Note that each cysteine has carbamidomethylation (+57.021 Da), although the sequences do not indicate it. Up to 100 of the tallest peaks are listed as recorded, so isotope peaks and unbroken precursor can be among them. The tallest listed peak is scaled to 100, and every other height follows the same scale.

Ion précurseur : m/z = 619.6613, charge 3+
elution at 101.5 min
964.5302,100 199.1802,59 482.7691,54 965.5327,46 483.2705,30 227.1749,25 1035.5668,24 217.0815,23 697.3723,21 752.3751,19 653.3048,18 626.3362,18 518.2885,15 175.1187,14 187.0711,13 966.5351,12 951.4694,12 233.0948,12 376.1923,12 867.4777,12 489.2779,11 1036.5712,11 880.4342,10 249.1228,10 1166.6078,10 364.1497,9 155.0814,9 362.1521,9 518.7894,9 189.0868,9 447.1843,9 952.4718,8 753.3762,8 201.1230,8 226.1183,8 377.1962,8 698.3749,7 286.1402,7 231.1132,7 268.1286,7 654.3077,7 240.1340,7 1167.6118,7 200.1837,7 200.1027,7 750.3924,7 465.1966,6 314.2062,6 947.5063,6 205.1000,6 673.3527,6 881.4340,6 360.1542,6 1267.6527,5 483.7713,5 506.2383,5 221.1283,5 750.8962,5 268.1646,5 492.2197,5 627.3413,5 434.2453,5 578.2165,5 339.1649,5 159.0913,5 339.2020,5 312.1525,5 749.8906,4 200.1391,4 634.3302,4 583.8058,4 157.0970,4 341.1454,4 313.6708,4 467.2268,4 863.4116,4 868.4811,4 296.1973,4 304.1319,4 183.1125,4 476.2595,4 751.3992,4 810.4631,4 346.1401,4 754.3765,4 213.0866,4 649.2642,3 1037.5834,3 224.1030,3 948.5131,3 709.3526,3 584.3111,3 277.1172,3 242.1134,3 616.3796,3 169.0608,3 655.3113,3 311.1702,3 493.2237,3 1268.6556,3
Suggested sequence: LLSEFTMAPGIAHLSNR
Chance of being right: 0.99
Close rivals: none found
PTMs: none; Elemental formula: C82H133N23O24S; Calculated mass: 1855.9615 Da; Mass error: +0.3 ppm; Explained intensity: 73%; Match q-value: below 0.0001; Protein: Glycosyl transferase, group 1 family protein (SPO0554, Q5LVZ0); Protein positions: 390-406
Peak assignments:
  155.0814 PG internal
  175.1187 y1+
  183.1125 LS-H2O internal
  189.0868 SE-CO internal
  199.1802 a2+
  200.1837 a2+ isotope
  201.1230 LS internal
  205.1000 TM-CO internal
  217.0815 SE internal
  221.1283 FT-CO internal
  226.1183 APG internal
  227.1749 b2+
  231.1132 FT-H2O internal
  233.0948 TM internal
  249.1228 FT internal
  268.1646 PGI internal
  277.1172 EF internal
  296.1973 b3-H2O+
  304.1319 TMA internal
  313.6708 y5++
  314.2062 b3+
  339.2020 APGI internal
  346.1401 SEF-H2O internal
  364.1497 SEF internal
  376.1923 y3+
  434.2453 y8++
  465.1966 SEFT internal
  476.2595 PGIAH internal
  482.7691 y9++
  483.2705 y9++ isotope
  483.7713 y9++ 2nd isotope
  489.2779 y4+
  518.2885 y10++
  518.7894 y10++ isotope
  583.8058 y11++
  584.3111 y11++ isotope
  626.3362 y5+
  627.3413 y5+ isotope
  634.3302 y12++
  673.3527 b6-H2O+
  697.3723 y6+
  698.3749 y6+ isotope
  810.4631 y7+
  867.4777 y8+
  868.4811 y8+ isotope
  947.5063 y9-NH3+
  948.5131 y9-NH3+ isotope
  964.5302 y9+
  965.5327 y9+ isotope
  966.5351 y9+ 2nd isotope
  1035.5668 y10+
  1036.5712 y10+ isotope
  1037.5834 y10+ 2nd isotope
  1166.6078 y11+
  1167.6118 y11+ isotope
  1267.6527 y12+
  1268.6556 y12+ isotope
Probable co-eluting peptide: EGVAQVFEAMR (2+), giving b2+ 187.0711, b3+ 286.1402, y3+ 377.1962, y4+ 506.2383, y5+ 653.3048, y6+ 752.3751, y7+ 880.4342, y8+ 951.4694

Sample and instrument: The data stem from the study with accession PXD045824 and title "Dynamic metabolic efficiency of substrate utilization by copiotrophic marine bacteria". The study's record names Alteromonas macleodii and Ruegeria pomeroyi DSS-3. The sample: strain: DSS-3; material: cells; medium: acetate. The sample was digested using trypsin. The measurements were made on Orbitrap Fusion.